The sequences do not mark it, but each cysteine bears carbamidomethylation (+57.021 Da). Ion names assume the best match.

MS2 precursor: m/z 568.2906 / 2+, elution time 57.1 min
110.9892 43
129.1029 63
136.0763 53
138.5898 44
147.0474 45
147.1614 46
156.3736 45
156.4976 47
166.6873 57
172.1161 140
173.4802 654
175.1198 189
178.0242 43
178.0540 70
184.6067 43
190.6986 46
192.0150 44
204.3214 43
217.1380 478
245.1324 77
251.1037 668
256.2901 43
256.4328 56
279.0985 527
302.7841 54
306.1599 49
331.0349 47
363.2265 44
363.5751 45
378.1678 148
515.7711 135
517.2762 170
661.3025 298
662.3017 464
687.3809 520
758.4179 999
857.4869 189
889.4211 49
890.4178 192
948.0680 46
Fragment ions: 136.0763 = imm Y, 175.1198 = y1, 251.1037 = a2, 279.0985 = b2, 378.1678 = b3, 517.2762 = y4, 687.3809 = y6, 758.4179 = y7, 857.4869 = y8
Suggested sequence: DYVAGILNDR
Match probability: 0.99
Mods: none
Intensity explained: 49%
Bond coverage: 5 of 9
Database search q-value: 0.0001
Source protein: Lipoprotein (DVU_2640, Q728G3)
Location: 224-233
Taxon: Nitratidesulfovibrio vulgaris
Neutral mass: 1134.567 Da

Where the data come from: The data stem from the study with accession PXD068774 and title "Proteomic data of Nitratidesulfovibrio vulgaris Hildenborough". Taxonomy: Nitratidesulfovibrio vulgaris str. Hildenborough. Recorded for this sample: strain: Hildenborough DSM 644; material: whole cell pellet; treatment: no sulfamethoxazole; dose: 0 µM; medium: hydrogen, acetate, sulfate; time: day 31, late stationary phase; extract: tryptic digest of crude extract. The proteins were cleaved with trypsin. MS instrument: Orbitrap Fusion | fragmentation: HCD.